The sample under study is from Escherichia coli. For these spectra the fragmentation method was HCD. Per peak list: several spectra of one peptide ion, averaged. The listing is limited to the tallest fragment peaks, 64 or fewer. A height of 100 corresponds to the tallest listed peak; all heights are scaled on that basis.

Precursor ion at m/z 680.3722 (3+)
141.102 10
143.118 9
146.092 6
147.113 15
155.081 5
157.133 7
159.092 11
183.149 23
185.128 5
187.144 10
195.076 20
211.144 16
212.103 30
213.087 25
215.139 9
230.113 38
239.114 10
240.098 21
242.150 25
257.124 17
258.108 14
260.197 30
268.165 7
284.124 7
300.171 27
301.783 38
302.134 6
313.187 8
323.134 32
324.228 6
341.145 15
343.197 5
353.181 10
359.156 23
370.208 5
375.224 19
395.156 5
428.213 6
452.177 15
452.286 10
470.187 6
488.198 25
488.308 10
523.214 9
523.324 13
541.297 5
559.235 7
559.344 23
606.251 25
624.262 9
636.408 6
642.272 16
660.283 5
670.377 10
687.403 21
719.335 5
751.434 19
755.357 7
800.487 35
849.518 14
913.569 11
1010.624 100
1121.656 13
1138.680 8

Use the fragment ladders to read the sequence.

Converting the precursor at m/z 680.3722 (3+) to neutral mass gives 2038.095 Da.

Series: y; read from: C-terminus; start: water plus a proton (19.018):
y1 147.113: +128.095 = K
y2 260.197: +113.084 = L/I
y3 375.224: +115.027 = D
y4 488.308: +113.084 = L/I
y5 559.344: +71.036 = A
y6 687.403: +128.059 = Q
y7 800.487: +113.084 = L/I
y8 913.569: +113.082 = L/I
y9 1010.624: +97.055 = P
y10 1138.680: +128.056 = Q
Difference between MH+ and the last y ion: 900.42 = a gap of unknown composition

From the N-terminus, the b series, with one proton (1.007) as its origin:
b(n) 359.156: +358.149 = a gap of unknown composition
b(n) 488.198: +129.042 = E
b(n) 559.235: +71.037 = A
b(n) 660.283: +101.048 = T

Given the precursor mass, the b ion at 660.283 and the y ion at 1138.680 break bonds that are 241.15 apart: tentatively L/I + Q, order unknown

Putting the steps together: [358.149]EAT[241.15]QPLLQALDLK. This is not a full sequence. L is written for L/I.

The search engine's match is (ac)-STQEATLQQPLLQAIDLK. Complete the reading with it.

358.149 = (ac)-STQ (calculated 358.149)
241.15 = LQ (calculated 241.143)
Total: 2038.095 Da calculated, 2038.095 Da from the precursor.

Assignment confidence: very strong
Fragment assignments:
147.113 y1+
157.133 AI-CO internal
183.149 PL-CO internal
185.128 AI internal
187.144 TL-CO internal
211.144 PL internal
212.103 TQ-H2O internal
213.087 b2-H2O+
215.139 TL internal
230.113 TQ internal
240.098 QE-H2O internal
242.150 LQ internal
257.124 QQ internal
258.108 QE internal
260.197 y2+
284.124 EAT-H2O internal
302.134 EAT internal
313.187 LQA internal
324.228 PLL internal
341.145 b3-H2O+
343.197 TLQ internal
359.156 b3+
370.208 LQQ internal
375.224 y3+
428.213 QAID internal
452.286 QPLL internal
470.187 b4-H2O+
488.198 b4+
488.308 y4+
523.324 PLLQA internal
559.235 b5+
559.344 y5+
636.408 PLLQAI internal
642.272 b6-H2O+
660.283 b6+
670.377 y6-NH3+
687.403 y6+
755.357 b7-H2O+
800.487 y7+
913.569 y8+
1010.624 y9+
1121.656 y10-NH3+
1138.680 y10+